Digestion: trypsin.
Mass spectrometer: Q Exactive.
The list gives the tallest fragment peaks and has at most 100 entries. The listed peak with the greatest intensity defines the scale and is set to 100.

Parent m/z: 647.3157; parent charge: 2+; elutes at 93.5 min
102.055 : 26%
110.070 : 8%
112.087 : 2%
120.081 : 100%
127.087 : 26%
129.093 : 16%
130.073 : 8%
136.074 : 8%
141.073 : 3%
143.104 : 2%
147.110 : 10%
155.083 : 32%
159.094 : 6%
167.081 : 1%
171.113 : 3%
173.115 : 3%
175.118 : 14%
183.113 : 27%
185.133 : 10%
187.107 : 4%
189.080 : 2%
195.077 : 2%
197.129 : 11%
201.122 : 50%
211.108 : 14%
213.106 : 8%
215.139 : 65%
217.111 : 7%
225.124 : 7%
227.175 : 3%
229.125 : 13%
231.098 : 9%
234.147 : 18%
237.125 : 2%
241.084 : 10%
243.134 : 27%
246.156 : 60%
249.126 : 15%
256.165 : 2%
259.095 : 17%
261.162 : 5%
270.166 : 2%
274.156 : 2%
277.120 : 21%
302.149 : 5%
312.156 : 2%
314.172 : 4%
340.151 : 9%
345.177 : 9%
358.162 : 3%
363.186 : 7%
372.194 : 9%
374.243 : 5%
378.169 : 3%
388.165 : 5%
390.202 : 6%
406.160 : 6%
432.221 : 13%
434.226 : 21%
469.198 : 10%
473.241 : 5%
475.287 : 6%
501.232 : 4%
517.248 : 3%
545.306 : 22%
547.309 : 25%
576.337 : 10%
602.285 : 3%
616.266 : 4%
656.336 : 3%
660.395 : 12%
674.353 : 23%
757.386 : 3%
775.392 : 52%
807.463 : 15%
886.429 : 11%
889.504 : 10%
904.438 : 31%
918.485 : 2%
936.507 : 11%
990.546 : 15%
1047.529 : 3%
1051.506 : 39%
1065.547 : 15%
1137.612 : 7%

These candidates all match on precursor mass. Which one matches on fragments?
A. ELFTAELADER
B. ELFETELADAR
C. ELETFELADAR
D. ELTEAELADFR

Choice B, ELFETELADAR. Totals of matched b and y ions: 5 for A, 10 for B, 7 for C and 3 for D.

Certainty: 0.90
Assignments:
102.055 a1
112.087 immonium R-NH3
120.081 immonium F
175.118 y1
215.139 a2
225.124 b2-H2O
231.098 internal ET
243.134 b2
246.156 y2
261.162 internal LF
277.120 internal FE
314.172 internal ELA
372.194 b3-H2O
378.169 internal FET
390.202 b3
432.221 y4
501.232 b4-H2O
517.248 y9-H2O++
545.306 y5
602.285 b5-H2O
656.336 y6-H2O
674.353 y6
757.386 y7-H2O
775.392 y7
886.429 y8-H2O
904.438 y8
1051.506 y9
Another precursor seems to contribute: EVEEFILAESK [z=2] - y2 234.147, b3 358.162, y3 363.186, y4 434.226, y5 547.309, y6 660.395, y7 807.463, y8 936.507, y9 1065.547